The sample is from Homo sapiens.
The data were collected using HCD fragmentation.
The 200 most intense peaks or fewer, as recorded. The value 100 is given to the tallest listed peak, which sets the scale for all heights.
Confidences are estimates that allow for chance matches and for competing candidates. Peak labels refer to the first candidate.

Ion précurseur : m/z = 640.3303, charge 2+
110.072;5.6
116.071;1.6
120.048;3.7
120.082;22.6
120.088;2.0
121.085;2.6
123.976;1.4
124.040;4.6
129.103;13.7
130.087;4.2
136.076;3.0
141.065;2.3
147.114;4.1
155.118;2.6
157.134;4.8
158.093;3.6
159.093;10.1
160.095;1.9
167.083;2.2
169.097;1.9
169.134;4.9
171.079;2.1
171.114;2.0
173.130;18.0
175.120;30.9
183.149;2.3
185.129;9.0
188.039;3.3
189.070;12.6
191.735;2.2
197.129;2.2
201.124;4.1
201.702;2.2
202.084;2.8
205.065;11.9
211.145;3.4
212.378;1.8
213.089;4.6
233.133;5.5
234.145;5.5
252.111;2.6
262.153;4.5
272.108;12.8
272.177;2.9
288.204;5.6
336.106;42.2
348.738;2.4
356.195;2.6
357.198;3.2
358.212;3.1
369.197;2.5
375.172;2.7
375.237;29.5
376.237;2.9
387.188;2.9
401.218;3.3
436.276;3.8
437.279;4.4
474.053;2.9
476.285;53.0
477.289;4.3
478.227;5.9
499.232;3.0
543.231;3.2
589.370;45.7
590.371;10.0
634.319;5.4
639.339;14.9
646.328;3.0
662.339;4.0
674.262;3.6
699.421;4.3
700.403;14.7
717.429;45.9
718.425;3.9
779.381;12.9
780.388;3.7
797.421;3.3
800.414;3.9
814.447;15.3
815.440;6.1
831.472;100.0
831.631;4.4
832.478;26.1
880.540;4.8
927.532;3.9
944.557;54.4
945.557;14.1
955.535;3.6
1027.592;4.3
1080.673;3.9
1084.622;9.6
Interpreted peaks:
- y1 +R, 175.120
- y2 +L, 288.204
- y3 +S, 375.237
- y4 +T, 476.285
- y5 +L, 589.370
- y6 +Q, 717.429
- y7 +N, 831.472
- y8 +I, 944.557
- b2 +MG, 189.070
- b3 +M[Oxidation], 336.106
- y1-NH3, 158.093
- y3-NH3, 358.212
- y6-H2O, 699.421
- y6-NH3, 700.403
- y7-NH3, 814.447
- y8-NH3, 927.532
- y9-CH4SO, 1027.592
- y10-CH4SO, 1084.622
- b3-CH4SO, 272.108
- b5-CH4SO, 499.232
- b6-NH3, 674.262
- internal SL-CO, 173.130
- internal SL, 201.124
- internal GM[Oxidation], 205.065
- internal INQ, 356.195
- internal M[Oxidation]IN, 375.172
- y3 M+1, 376.237
- y4 M+1, 477.289
- y5 M+1, 590.371
- y7 M+1, 832.478
- y8 M+1, 945.557
Potential peptides: {"MGM[Oxidation]INQLTSLR": 0.60, "M[Oxidation]GMINQLTSLR": 0.40}
The fragments leave the site open.
Taxon: Homo sapiens | Precursor neutral mass: 1278.646 Da